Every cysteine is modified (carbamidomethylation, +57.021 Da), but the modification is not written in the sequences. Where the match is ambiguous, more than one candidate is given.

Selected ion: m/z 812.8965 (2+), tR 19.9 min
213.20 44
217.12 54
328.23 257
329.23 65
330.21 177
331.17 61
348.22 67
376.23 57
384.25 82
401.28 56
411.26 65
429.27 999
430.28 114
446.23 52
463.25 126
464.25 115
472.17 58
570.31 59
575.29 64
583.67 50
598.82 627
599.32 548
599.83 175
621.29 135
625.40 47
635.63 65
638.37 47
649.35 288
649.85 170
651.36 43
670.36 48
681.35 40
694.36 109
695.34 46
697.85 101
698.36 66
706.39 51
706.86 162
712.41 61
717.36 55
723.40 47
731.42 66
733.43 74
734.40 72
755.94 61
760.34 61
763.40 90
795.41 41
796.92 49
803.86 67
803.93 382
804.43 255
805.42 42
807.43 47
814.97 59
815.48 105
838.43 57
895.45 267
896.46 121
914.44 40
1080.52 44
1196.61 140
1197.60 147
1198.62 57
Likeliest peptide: VIDTPGFGDFIDNSK
Conf.: near certain, 99%
Modified residues: none
Precursor mass error: +0.2 ppm
Intensity explained: 56%
Cleavages seen: 9 of 14
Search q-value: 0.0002
From protein: Cell division control protein 10 (CDC10, P25342)
Location: 95-109
Observed mass: 1623.778 Da
Residues the ladder does not order: P5-F7, F10-I11, N13-K15
Fragment ions:
b2	213.20
y2-NH3	217.12
b3	328.23
y3-H2O	330.21
y3	348.22
a4	401.28
b4-H2O	411.26
b4	429.27
b4 iso1	430.28
y4-NH3	446.23
y4	463.25
y11++	598.82
y12++	649.35
y13-H2O++	697.85
y6-NH3	706.39
y13++	706.86
b7-H2O	712.41
y6	723.40
y14++	763.40
precursor-H2O++	803.93
y7	838.43
y8	895.45
y8 iso1	896.46
y11	1196.61

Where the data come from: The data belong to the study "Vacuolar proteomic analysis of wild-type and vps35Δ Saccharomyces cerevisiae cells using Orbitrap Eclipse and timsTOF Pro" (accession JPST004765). The sample derives from Saccharomyces cerevisiae. Sample conditions: strain: BY4741; material: isolated vacuoles; genotype: wild type; time: stationary phase. The digesting enzyme was trypsin. Fragment m/z values are accurate only to about 0.5.